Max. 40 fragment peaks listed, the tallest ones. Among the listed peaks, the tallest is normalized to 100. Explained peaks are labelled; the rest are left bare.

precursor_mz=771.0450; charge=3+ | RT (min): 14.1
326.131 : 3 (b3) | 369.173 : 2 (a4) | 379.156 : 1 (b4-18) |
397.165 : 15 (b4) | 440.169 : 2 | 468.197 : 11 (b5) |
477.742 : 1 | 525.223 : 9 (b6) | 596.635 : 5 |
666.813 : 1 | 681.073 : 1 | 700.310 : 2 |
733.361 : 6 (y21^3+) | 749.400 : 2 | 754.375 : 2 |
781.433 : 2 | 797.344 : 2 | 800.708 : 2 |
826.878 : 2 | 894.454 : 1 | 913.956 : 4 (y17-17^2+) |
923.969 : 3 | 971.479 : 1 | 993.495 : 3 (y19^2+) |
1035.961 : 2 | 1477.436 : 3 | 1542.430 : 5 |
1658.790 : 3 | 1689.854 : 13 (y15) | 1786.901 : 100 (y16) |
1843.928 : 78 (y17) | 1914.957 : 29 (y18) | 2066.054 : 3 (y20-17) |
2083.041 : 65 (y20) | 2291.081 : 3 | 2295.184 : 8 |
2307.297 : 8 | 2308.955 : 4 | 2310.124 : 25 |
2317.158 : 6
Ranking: {"[Acetyl]-ADPAAGPPPSEGEESTVRFARK": "90%"}
Error: -4.7 ppm; Organism: Rattus norvegicus; Precursor neutral mass: 2310.113 Da; Residues the ladder does not order: P8-K22

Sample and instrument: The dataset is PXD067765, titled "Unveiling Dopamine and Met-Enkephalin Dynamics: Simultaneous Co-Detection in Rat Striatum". This sample is of Rattus norvegicus origin. Recorded for this sample: material: striatal slice releasate; extract: C18 microbead capture. The peptides were measured without protease digestion. The spectra were recorded on timsTOF Pro 2.